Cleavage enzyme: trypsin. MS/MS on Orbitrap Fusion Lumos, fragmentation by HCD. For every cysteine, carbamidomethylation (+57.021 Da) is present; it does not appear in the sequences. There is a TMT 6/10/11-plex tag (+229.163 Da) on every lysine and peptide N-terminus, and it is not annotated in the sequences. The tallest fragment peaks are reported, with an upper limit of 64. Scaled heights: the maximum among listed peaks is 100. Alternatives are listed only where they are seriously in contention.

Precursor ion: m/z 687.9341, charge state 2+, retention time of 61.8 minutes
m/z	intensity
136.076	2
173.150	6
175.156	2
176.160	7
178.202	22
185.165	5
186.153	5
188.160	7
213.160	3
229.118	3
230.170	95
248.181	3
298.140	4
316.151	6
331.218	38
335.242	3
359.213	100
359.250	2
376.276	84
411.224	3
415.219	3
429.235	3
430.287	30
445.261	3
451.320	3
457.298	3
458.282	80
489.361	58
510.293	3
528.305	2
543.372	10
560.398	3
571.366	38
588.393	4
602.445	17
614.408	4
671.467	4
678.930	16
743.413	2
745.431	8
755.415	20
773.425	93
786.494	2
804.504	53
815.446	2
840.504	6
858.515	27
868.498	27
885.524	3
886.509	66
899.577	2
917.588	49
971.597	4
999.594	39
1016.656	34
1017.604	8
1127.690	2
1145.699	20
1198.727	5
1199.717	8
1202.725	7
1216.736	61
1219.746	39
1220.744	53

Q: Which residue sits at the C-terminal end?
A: K, lysine.

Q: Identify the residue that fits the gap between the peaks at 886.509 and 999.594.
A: The gap comes to 113.085. The residue that fits is leucine or isoleucine (L/I), residue mass 113.084.

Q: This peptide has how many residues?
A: Number of residues: 8.

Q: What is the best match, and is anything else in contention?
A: EVIDSIIK - almost certain

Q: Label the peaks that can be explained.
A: 185.165 int. VI-28, 213.160 int. VI, 229.118 int. ID, 230.170 tag ion, 298.140 int. IDS-18, 316.151 int. IDS, 331.218 a1, 359.213 b1, 359.250 y1-17, 376.276 y1, 415.219 int. VIDS, 429.235 int. IDSI, 430.287 a2, 458.282 b2, 489.361 y2, 543.372 a3, 571.366 b3, 602.445 y3, 671.467 y4-18, 678.930 precursor-18^2, 745.431 a5, 755.415 b5-18, 773.425 b5, 786.494 y5-18, 804.504 y5, 858.515 a6, 868.498 b6-18, 886.509 b6, 899.577 y6-18, 917.588 y6, 971.597 a7, 999.594 b7, 1016.656 y7

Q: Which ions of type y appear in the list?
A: y1, y2, y3, y5, y6 and y7.

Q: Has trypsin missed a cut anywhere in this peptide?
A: No missed sites.

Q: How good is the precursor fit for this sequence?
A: With a calculated m/z of 687.9341, the error comes to +0.1 ppm.